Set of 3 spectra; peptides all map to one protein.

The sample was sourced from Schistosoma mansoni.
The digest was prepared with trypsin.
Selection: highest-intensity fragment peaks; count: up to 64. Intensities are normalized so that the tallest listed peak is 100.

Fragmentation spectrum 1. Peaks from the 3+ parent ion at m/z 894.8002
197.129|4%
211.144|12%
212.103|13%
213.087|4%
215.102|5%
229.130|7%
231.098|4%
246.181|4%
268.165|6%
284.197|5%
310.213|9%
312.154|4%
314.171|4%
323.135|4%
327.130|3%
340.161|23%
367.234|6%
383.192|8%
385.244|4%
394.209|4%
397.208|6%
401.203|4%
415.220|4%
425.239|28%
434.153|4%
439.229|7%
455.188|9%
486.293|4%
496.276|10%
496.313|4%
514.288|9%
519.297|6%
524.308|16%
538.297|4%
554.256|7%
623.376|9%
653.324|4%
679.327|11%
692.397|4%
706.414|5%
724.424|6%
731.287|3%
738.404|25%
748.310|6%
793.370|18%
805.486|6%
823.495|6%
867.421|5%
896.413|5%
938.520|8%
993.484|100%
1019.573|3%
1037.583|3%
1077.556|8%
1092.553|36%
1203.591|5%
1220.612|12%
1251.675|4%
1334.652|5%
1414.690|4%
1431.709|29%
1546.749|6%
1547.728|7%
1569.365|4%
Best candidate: VALTEPLVDVVDPNQVVTNC(cam)C(cam)LVK - 0.99
Annotated peaks: y8 (993.484) | y9 (1092.553) | y12 (1431.709) | int(PLVD) (425.239) | int(PNQ) (340.161) | y6 (793.370) | int(PLVDV) (524.308) | int(PN) (212.103) | int(PL) (211.144) | y10 (1220.612) | y5 (679.327) | b5-H2O (496.276) | b5 (514.288) | int(PLVDVV) (623.376) | int(PLV) (310.213) | int(DPNQ) (455.188) | b9 (938.520) | int(PNQV) (439.229) | y13 (1546.749) | y4 (519.297) | b4-H2O (367.234) | b8 (823.495) | b7 (724.424) | b8-H2O (805.486) | y10-NH3 (1203.591) | b3 (284.197) | int(VD) (215.102) | b7-H2O (706.414) | y11 (1334.652) | int(VDP) (312.154) | a5 (486.293) | int(VDV) (314.171) | int(TE) (231.098) | y12-NH3 (1414.690) | int(DP) (213.087) | y2 (246.181) | b12 (1251.675) | b4 (385.244) | int(C(cam)C(cam)L) (434.153) | int(ALTE) (415.220) | int(PNQVV) (538.297) | b10-H2O (1019.573) | b10 (1037.583) | int(DPN) (327.130)

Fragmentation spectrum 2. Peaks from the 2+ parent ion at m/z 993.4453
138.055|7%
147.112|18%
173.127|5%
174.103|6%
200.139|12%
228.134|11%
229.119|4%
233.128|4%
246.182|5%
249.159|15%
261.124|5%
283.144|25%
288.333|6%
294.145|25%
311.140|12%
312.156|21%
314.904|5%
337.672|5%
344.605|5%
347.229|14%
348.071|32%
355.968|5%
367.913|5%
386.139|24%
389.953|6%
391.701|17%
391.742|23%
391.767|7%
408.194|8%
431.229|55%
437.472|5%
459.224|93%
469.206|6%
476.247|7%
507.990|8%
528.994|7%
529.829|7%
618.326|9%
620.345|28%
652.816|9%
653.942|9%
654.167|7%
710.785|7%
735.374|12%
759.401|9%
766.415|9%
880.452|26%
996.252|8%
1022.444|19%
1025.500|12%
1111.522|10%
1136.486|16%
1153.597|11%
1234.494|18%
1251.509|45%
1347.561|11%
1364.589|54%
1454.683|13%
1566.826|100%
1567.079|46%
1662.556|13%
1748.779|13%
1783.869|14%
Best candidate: (pyro)-QTVFYLDNGDDDC(cam)LTVK - 0.99
Annotated peaks: b4 (459.224) | a4 (431.229) | y12 (1364.589) | b11 (1251.509) | y5 (620.345) | b3-H2O (294.145) | b3 (312.156) | y9 (1022.444) | b11-NH3 (1234.494) | y1 (147.112) | b10 (1136.486) | y3 (347.229) | b6 (735.374) | y12-NH3 (1347.561) | y2 (246.182)

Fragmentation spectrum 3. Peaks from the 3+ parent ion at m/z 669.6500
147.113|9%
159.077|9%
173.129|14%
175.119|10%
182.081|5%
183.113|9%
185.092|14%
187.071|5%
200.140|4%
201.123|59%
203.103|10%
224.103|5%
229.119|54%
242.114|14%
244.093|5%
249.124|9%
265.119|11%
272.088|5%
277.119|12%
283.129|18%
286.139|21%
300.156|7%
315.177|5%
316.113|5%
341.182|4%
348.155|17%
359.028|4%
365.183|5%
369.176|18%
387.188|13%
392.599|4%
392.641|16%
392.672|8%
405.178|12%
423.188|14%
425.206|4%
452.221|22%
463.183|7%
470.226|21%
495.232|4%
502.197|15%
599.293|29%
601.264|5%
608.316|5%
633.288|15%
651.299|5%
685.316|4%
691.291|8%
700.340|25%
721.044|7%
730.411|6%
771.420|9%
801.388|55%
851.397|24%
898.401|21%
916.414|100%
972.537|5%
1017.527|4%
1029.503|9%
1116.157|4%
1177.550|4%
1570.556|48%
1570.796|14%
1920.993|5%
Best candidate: VEFEGELSSIDTTFNYR - 0.99
Annotated peaks: y7 (916.414) | a2 (201.123) | y6 (801.388) | b2 (229.119) | y4 (599.293) | y5 (700.340) | y3 (452.221) | y7-H2O (898.401) | int(TT-H2O) (185.092) | int(GELS) (387.188) | int(EF) (277.119) | y1 (175.119) | int(TT) (203.103) | y8 (1029.503) | int(TF) (249.124) | int(EG-CO) (159.077) | b6 (691.291) | int(EFEG) (463.183) | int(GEL) (300.156) | int(EG) (187.071) | int(EGE) (316.113)

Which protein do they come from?
type I protein arginine methyltransferase (PRMT1, Q4PLC2).

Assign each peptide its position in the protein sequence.
VALTEPLVDVVDPNQVVTNCCLVK (213-236), QTVFYLDNGDDDCLTVK (298-314), VEFEGELSSIDTTFNYR (341-357).

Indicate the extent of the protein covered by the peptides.
58 of the 359 residues, or 16%.